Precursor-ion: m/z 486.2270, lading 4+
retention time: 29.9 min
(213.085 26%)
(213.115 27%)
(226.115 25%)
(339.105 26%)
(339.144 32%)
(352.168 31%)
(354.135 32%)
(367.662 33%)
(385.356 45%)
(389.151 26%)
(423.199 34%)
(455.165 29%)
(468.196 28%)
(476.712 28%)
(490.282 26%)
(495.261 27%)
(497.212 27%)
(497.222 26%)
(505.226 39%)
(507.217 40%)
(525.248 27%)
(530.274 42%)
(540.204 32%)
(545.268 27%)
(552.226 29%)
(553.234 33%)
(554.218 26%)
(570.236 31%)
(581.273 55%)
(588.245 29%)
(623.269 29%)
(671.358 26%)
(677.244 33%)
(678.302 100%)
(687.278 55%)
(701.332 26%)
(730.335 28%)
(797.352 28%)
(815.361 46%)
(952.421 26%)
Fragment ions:
678.302: y5
815.361: y6
952.421: y7
476.712: y7++
423.199: b3
797.352: y6-H2O
468.196: y7-NH3++
354.135: int HSE
588.245: int PHHSE
Sequence: FFQEEVIPHHSEWEK
P(correct): 90%
Monoisotopic mass: 1940.9057 Da
Error: -13.8 ppm
Share of listed intensity explained: 26%

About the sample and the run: Sample conditions: organism: Macaca fascicularis; material: sperm. Digest: trypsin. The instrument used was timsTOF Pro.